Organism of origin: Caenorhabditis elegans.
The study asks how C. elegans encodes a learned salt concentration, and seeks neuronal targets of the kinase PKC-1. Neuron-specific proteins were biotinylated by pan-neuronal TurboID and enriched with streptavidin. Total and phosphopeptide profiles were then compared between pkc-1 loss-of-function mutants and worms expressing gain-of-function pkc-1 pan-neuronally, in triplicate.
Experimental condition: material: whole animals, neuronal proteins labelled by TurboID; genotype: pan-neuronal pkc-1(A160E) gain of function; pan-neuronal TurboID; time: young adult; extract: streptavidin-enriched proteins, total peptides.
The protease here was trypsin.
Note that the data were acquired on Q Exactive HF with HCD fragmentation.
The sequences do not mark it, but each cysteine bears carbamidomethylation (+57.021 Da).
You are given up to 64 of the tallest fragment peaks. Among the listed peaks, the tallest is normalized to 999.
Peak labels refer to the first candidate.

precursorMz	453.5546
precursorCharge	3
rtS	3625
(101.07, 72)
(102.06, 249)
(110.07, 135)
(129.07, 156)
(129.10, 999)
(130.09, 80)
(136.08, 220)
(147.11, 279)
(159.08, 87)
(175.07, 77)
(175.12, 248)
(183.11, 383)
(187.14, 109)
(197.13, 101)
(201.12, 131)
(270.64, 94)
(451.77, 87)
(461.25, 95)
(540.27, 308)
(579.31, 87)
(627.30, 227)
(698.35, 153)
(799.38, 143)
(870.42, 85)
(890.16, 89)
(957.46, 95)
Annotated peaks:
101.07	a2
110.07	Imm-H
129.07	b2
175.12	y1
270.64	y4(2+)
540.27	y4
627.30	y5
698.35	y6
799.38	y7
870.42	y8
957.46	y9
Ranked matches: {"AGSSVSATASPMHR": 0.99}
Molecular formula: C54H91N19O20S; Calculated monoisotopic mass: 1357.6408 Da; Error: +0.8 ppm; Bonds covered: 8 of 13; Protein's organism: Caenorhabditis elegans; Measured neutral mass: 1357.642 Da; Residues the ladder does not order: A1-G2, S3-V5, P11-H13